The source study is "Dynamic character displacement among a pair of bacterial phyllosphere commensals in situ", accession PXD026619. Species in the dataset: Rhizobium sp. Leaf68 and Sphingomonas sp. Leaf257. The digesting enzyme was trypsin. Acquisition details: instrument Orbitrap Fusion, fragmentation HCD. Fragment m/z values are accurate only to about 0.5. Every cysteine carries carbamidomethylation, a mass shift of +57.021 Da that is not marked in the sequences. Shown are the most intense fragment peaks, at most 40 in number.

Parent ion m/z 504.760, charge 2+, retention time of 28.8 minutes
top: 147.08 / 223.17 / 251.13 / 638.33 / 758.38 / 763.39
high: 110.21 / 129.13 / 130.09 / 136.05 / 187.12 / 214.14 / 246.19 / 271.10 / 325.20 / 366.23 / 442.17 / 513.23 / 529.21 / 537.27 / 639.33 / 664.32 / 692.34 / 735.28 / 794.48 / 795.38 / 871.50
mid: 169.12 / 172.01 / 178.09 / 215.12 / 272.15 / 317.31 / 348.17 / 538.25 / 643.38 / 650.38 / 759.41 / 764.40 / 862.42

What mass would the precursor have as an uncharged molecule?
The m/z less the proton mass (1.00728), all multiplied by 2, is 1007.505 Da.

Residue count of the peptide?
8 residues long.

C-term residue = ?
K = lysine.

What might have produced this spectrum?
1. HIDYYAVK: secure, 99%

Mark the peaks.
129.13 -> y1-H2O, 136.05 -> imm Y, 147.08 -> y1, 223.17 -> a2, 246.19 -> y2, 251.13 -> b2, 317.31 -> y3, 348.17 -> b3-H2O, 366.23 -> b3, 529.21 -> b4, 643.38 -> y5, 664.32 -> a5, 692.34 -> b5, 758.38 -> y6, 759.41 -> y6 13C, 763.39 -> b6, 764.40 -> b6 13C, 862.42 -> b7, 871.50 -> y7

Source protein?
Carbamoyl phosphate synthase large chain (carB, A0A7Y7QRS0, Sphingomonas sanguinis), residues 918 to 925.

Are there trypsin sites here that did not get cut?
No site was missed.

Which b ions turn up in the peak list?
b2, b3, b4, b5, b6 and b7.

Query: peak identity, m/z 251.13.
The ion b2 accounts for m/z 251.13: the first 2 residues (HI), charge 1+.